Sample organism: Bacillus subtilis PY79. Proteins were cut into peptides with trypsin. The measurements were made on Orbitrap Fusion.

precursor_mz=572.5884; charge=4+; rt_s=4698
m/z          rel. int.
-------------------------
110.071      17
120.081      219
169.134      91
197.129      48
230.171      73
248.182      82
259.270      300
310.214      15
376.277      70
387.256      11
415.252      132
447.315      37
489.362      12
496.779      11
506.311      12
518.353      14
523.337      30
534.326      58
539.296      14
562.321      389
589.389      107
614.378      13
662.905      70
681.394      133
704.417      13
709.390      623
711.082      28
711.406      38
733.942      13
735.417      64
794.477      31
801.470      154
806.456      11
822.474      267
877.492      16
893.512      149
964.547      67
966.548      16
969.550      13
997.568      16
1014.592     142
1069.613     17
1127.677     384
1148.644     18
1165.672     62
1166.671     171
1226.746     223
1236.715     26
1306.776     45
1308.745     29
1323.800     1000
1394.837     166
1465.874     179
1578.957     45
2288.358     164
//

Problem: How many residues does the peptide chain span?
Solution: The peptide is 18 residues long.

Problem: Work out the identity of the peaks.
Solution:
y1	376.277
y2	447.315
y3	518.353
y4	589.389
y5	704.417
y6	801.470
y8	1014.592
y9	1127.677
y10	1226.746
y11	1323.800
y12	1394.837
y13	1465.874
y14	1578.957
b2	415.252
b3	562.321
b4	709.390
b5	822.474
b6	893.512
b7	964.547
y8-NH3	997.568
y11-NH3	1306.776
a2	387.256
a3	534.326
a4	681.394
a5	794.477
int PV-CO	169.134
int PV	197.129
int PVL	310.214
int PVLGR	523.337
Imm-F	120.081
intact tag	230.171

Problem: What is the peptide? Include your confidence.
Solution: [TMT6plex]-GQFFLAAPVLGRPDAAAK[TMT6plex] [99%]

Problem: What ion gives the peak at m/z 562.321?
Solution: The peak at m/z 562.321 belongs to b3, i.e. the first 3 residues (GQF), charge 1+.

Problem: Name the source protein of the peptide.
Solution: Uncharacterized oxidoreductase YfjR (yfjR, O34969), residues 112 to 129.

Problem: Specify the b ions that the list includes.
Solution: b2, b3, b4, b5, b6 and b7.

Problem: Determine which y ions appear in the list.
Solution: y1, y2, y3, y4, y5, y6, y8, y9, y10, y11, y12, y13 and y14.